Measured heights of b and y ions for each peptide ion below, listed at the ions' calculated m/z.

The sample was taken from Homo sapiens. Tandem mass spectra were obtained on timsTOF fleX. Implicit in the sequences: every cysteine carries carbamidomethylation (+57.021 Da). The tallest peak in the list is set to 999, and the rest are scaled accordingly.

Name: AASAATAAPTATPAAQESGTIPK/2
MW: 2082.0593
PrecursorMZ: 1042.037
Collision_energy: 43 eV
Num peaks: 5
859.452 302 y8
884.447 139 b11
930.489 999 y9
985.495 325 b12
1098.579 139 y11

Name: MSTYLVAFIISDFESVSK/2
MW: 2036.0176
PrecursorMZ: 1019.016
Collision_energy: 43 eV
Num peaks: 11
811.383 144 y7
898.415 162 y8
913.449 138 b8
1011.499 999 y9
1026.533 307 b9
1124.583 620 y10
1139.617 144 b10
1226.649 180 b11
1271.652 66 y11
1341.676 223 b12
1488.744 253 b13

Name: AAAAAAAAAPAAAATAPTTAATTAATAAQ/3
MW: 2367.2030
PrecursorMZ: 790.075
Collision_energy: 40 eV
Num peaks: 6
876.442 155 y10
879.468 404 b12
950.505 404 b13
977.490 999 y11
1175.590 309 y13
1246.627 321 y14

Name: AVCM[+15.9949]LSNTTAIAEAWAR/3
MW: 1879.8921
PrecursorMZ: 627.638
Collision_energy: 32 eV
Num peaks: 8
591.263 526 b5
816.436 999 y7
887.473 447 y8
893.386 644 b8
988.521 447 y9
994.433 697 b9
1065.470 999 b10
1089.569 762 y10

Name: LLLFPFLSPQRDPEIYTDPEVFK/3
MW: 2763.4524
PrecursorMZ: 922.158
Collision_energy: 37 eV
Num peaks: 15
487.328 450 b4
556.287 490 y9++
883.996 960 b15++
917.455 862 y15++
931.565 920 b8
960.971 901 y16++
965.527 979 b16++
998.483 705 y8
1017.513 862 y17++
1028.618 705 b9
1091.047 999 y18++
1111.567 568 y9
1122.091 823 b19++
1139.573 783 y19++
1186.612 646 b20++

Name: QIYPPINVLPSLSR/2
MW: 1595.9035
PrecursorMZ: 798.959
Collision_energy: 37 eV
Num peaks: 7
771.472 102 y7
885.515 54 y8
925.514 999 b8
998.599 65 y9
1038.598 52 b9
1095.652 54 y10
1192.705 109 y11

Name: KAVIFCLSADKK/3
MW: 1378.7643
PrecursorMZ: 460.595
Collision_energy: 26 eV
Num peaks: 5
821.419 282 y7
832.475 217 b7
968.487 825 y8
1081.571 912 y9
1105.571 999 b10

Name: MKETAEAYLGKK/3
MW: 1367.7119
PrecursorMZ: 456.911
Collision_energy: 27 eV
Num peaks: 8
561.270 820 b5
690.313 357 b6
761.350 820 b7
879.493 357 y8
924.413 428 b8
980.541 999 y9
1037.497 999 b9
1109.584 357 y10

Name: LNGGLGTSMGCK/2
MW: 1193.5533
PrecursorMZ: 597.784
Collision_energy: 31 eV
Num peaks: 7
740.307 289 y7
831.403 999 b9
853.391 433 y8
910.412 554 y9
967.434 842 y10
1048.455 590 b11
1081.476 132 y11

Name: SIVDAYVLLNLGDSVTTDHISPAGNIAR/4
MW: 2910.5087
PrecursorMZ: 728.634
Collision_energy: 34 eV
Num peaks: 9
769.900 696 y15++
855.924 178 y17++
861.472 446 b8
912.466 553 y18++
969.487 999 y19++
974.556 981 b9
1026.029 196 y20++
1035.569 820 y10
1082.572 518 y21++

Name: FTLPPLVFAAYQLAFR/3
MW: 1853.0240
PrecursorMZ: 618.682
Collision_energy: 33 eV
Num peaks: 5
768.465 999 b7
868.468 708 y7
939.505 618 y8
1057.608 726 b10
1086.573 672 y9

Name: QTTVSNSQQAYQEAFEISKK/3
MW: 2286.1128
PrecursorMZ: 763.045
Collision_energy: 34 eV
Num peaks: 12
822.472 263 y7
828.915 201 y14++
846.395 241 b8
885.936 490 y15++
929.453 120 y16++
951.515 196 y8
974.454 170 b9
978.987 575 y17++
1029.510 999 y18++
1045.491 370 b10
1079.573 343 y9
1080.034 678 y19++

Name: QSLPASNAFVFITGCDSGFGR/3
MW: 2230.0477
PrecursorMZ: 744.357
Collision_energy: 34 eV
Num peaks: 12
535.240 222 y10++
638.289 201 y6
769.384 44 b8
855.341 249 y8
903.417 89 y17++
916.452 133 b9
951.944 99 y18++
956.389 999 y9
1015.521 273 b10
1069.473 160 y10
1162.589 102 b11
1216.542 85 y11